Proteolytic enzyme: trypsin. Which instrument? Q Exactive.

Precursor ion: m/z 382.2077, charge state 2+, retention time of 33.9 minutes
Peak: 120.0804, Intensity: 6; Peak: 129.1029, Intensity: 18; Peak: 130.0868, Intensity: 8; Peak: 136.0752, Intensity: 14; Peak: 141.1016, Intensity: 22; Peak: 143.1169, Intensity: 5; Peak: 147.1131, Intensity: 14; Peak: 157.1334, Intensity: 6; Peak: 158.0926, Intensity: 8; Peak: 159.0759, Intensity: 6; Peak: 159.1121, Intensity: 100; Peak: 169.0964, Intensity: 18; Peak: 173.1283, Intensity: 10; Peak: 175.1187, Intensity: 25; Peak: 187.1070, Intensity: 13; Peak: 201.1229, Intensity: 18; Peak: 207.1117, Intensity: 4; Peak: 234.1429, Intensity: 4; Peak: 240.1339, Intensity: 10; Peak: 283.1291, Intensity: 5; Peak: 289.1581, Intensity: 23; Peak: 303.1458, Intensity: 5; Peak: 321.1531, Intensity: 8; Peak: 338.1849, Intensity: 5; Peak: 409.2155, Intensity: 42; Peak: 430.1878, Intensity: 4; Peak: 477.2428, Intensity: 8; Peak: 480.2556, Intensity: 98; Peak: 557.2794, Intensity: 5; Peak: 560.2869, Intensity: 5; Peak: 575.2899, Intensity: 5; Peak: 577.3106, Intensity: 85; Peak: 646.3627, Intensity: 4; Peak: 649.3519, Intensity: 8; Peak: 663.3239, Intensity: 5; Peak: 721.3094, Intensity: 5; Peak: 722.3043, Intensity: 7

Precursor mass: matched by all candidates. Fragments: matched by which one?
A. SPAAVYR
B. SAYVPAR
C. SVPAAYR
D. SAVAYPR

The answer is C.

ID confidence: high, 99%
Peaks accounted for: {"y1": 175.1187, "y2": 338.1849, "y3": 409.2155, "y4": 480.2556, "y5": 577.3106, "y5^2": 289.1581, "b2": 187.1070, "y1-NH3": 158.0926, "y2-NH3": 321.1531, "y5-NH3": 560.2869, "b2-H2O": 169.0964, "a2": 159.1121, "internal-PAA": 240.1339, "immonium Y": 136.0752}